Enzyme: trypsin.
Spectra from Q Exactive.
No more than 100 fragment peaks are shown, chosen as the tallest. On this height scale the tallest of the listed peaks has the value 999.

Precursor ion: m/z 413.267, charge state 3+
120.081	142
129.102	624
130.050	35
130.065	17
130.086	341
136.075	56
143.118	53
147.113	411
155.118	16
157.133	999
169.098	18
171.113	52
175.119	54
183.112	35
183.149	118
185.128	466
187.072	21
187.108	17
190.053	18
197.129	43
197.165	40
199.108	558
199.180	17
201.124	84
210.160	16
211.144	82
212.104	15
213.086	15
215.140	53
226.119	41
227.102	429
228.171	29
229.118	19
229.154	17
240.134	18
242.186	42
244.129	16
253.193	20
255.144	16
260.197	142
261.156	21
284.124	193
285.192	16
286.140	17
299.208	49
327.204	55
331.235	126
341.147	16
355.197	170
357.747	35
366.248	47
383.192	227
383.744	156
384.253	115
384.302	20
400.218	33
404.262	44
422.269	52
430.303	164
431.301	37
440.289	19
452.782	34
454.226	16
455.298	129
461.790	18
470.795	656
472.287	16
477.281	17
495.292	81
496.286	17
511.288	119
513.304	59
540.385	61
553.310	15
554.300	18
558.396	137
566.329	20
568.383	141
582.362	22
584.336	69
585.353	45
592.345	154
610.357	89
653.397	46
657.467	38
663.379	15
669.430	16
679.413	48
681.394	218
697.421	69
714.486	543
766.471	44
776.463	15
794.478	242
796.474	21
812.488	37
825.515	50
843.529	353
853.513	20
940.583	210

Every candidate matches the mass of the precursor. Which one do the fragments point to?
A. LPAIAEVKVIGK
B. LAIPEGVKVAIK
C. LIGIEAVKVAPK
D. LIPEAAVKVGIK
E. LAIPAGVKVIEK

B fits best. In terms of matched b and y ions, the counts are 4 for A, 13 for B, 1 for C, 4 for D and 6 for E.

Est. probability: 99%
Fragment matches: 147.113 y1, 260.197 y2, 331.235 y3, 430.303 y4, 558.396 y5, 657.467 y6, 714.486 y7, 357.747 y7(2+), 843.529 y8, 422.269 y8(2+), 940.583 y9, 470.795 y9(2+), 185.128 b2, 129.102 y1-H2O, 130.086 y1-NH3, 242.186 y2-H2O, 825.515 y8-H2O, 461.790 y9-H2O(2+), 157.133 a2, 143.118 VA-CO internal, 171.113 VA internal, 183.149 IP-CO internal, 187.072 EG internal, 199.108 PE-CO internal, 211.144 IP internal, 227.102 PE internal, 228.171 VK internal, 284.124 PEG internal, 285.192 GVK internal, 286.140 EGV internal, 299.208 KVA internal, 383.192 PEGV internal, 511.288 PEGVK internal, 610.357 PEGVKV internal